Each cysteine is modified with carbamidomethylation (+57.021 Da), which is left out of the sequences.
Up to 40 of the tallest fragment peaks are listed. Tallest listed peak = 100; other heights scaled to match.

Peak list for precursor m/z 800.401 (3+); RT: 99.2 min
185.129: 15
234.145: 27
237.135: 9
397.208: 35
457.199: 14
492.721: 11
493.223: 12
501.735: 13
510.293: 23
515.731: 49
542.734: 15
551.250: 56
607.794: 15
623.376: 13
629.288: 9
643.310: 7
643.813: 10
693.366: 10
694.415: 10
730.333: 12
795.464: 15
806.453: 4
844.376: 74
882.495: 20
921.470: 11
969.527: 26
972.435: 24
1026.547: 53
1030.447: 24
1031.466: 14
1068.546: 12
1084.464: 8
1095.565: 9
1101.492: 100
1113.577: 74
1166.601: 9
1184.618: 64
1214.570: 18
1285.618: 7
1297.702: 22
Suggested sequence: HVMNFTNWAIASGSSTALLYSK selected as M+1 (prob. 0.90)
PTMs: none
Molecular formula: C108H164N28O32S
Monoisotopic mass: 2397.1787 Da
Protein match: E3 ubiquitin-protein ligase TRIM33 (TRIM33, Q9UPN9)
Observed mass: 2398.181 Da (M+1 peak)
Order not fixed by the main ion series: H1-V2, M3-F5, S21-K22
Annotation:
mz,ion
234.145,y2
397.208,y3
510.293,y4
623.376,y5
694.415,y6
795.464,y7
882.495,y8
969.527,y9
1026.547,y10
1113.577,y11
1184.618,y12
1297.702,y13
237.135,b2
629.288,b5
730.333,b6
844.376,b7
1030.447,b8
515.731,b8 2+
1101.492,b9
551.250,b9 2+
1214.570,b10
607.794,b10 2+
1285.618,b11
643.310,b11 2+
1095.565,y11-H2O
1166.601,y12-H2O
1084.464,b9-NH3
542.734,b9-NH3 2+
185.129,int AI
643.813,b11 2+ 13C

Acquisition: Organism(s): Homo sapiens. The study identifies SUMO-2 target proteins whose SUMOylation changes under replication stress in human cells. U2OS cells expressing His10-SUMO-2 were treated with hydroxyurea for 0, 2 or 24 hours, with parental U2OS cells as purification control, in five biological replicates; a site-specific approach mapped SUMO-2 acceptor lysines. Conditions of this sample: strain: U2OS; treatment: untreated; time: 0 h; extract: His10-SUMO-2 conjugate purification (denaturing). Cleavage enzyme: trypsin. Spectra were acquired by HCD fragmentation.